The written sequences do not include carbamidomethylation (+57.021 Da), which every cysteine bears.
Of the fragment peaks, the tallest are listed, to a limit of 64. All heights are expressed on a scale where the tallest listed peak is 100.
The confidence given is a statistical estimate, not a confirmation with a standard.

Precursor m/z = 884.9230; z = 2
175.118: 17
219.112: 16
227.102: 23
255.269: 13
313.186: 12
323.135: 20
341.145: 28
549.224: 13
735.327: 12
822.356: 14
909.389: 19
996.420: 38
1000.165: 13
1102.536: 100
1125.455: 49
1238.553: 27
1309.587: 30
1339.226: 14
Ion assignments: {"175.12": "y1", "219.11": "b2", "313.19": "internal-LQA", "735.33": "y6", "822.36": "y7", "909.39": "y8", "996.42": "y9", "1125.46": "y10", "1238.55": "y11", "1309.59": "y12"}
Best hit: AFLQAIESSSSSEQER
Certainty: near certain
Not ruled out: none
Formula: C73H117N21O30; Calculated mass: 1767.8275 Da; Species: Aspergillus brasiliensis; Measured neutral mass: 1767.831 Da

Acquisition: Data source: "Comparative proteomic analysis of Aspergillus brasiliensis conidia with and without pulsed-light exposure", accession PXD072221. Organism(s): Aspergillus brasiliensis CBS 101740. The sample: strain: CBS 101740; material: conidia; treatment: pulsed light; dose: 1.24 J/cm2. The proteins were cleaved with trypsin. Recorded on Q Exactive HF.